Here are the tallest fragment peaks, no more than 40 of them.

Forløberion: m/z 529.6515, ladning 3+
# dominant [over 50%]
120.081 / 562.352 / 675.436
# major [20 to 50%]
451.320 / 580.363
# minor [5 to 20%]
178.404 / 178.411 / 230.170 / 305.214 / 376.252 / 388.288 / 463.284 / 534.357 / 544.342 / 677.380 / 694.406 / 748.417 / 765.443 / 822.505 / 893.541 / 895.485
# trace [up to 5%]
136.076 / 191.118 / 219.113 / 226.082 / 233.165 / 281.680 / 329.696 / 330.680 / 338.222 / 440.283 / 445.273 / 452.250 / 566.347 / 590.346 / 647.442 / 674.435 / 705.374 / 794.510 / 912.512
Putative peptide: [TMTpro]-ASVLFANEK[TMTpro] (0.99)
Chemical formula: C60[13C]14H121N13[15N]4O20 | Mass error: +0.1 ppm | Order not shown by the fragments: none
Identified fragments: immonium F 120.081 | int FA-CO 191.118 | int FA 219.113 | y2-H2O++ 281.680 | cleaved tag 305.214 | b1 376.252 | b2-H2O 445.273 | y1 451.320 | b2 463.284 | a3 534.357 | b3-H2O 544.342 | b3 562.352 | y2 580.363 | a4 647.442 | b4 675.436 | y3-NH3 677.380 | y3 694.406 | y4-NH3 748.417 | y4 765.443 | a5 794.510 | b5 822.505 | b6 893.541 | y5-NH3 895.485 | y5 912.512

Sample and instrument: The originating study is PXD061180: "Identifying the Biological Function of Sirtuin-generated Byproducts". The sample derives from Homo sapiens. The sample: strain: HCT116; material: cell lysate; extract: soluble fraction after 48-58 °C heat gradient; multiplexed treatments: water control, O-acetyl-ADP-ribose, ADP-ribose, nicotinamide, NAD, AMP (1 mM each). Enzyme used for proteolysis: trypsin. Acquisition details: instrument Orbitrap Fusion Lumos, fragmentation HCD.